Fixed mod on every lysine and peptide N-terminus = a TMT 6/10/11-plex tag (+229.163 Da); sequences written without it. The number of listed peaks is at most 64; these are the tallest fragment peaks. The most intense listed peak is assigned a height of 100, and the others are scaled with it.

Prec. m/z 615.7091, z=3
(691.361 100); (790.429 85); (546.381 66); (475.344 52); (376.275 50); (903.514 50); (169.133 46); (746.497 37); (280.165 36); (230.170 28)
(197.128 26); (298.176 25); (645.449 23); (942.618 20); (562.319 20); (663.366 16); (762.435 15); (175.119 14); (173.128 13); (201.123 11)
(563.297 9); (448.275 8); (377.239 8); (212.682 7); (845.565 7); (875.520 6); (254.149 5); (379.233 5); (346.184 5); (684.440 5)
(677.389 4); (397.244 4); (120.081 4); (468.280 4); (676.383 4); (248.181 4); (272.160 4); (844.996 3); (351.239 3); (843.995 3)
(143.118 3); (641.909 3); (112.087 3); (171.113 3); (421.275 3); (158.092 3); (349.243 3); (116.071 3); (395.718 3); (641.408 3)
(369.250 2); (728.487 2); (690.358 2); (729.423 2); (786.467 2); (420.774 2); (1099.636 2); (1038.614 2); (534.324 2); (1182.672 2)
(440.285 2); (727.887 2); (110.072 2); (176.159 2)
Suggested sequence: FANEVIPVTVAVK
Confidence in the match: 0.99
Mods: only the fixed ones; Backbone bonds with an ion: 12 of 12; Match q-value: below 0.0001; Organism: Equus caballus; Neutral mass: 1844.105 Da
Ions assigned:
(691.361 100) (b4+); (790.429 85) (b5+); (546.381 66) (y3+); (475.344 52) (y2+); (376.275 50) (y1+); (903.514 50) (b6+); (169.133 46) (internal PV-CO); (746.497 37) (y5+); (280.165 36) (internal PVT-H2O); (230.170 28) (whole tag)
(197.128 26) (internal PV); (298.176 25) (internal PVT); (645.449 23) (y4+); (942.618 20) (y7+); (562.319 20) (b3+); (663.366 16) (a4+); (762.435 15) (a5+); (175.119 14) (unknown); (173.128 13) (internal VT-CO); (201.123 11) (internal VT)
(563.297 9) (unknown); (448.275 8) (b2+); (377.239 8) (b1+); (212.682 7) (unknown); (845.565 7) (y6+); (875.520 6) (a6+); (254.149 5) (internal TVA-H2O); (379.233 5) (unknown); (346.184 5) (unknown); (684.440 5) (unknown)
(677.389 4) (unknown); (397.244 4) (internal PVTV); (120.081 4) (F immonium); (468.280 4) (internal PVTVA); (676.383 4) (unknown); (248.181 4) (unknown); (272.160 4) (internal TVA); (844.996 3) (unknown); (351.239 3) (unknown); (843.995 3) (unknown)
(143.118 3) (internal VA-CO); (641.909 3) (unknown); (112.087 3) (unknown); (171.113 3) (internal VA); (421.275 3) (unknown); (158.092 3) (unknown); (349.243 3) (a1+); (116.071 3) (unknown); (395.718 3) (unknown); (641.408 3) (unknown)
(369.250 2) (unknown); (728.487 2) (y5-H2O+); (690.358 2) (unknown); (729.423 2) (unknown); (786.467 2) (unknown); (420.774 2) (unknown); (1099.636 2) (b8+); (1038.614 2) (unknown); (534.324 2) (a3+); (1182.672 2) (b9-H2O+)
(440.285 2) (unknown); (727.887 2) (unknown); (110.072 2) (unknown); (176.159 2) (unknown)

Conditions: Sampled organism(s): Equus caballus. Recorded for this sample: strain: Warmblood; material: gluteus medius muscle; mixed groups: myofibrillar myopathy and control horses in one TMT10 set; extract: RIPA buffer protein extract, tryptic peptides. Proteins were cut into peptides with trypsin. Measured on Q Exactive HF.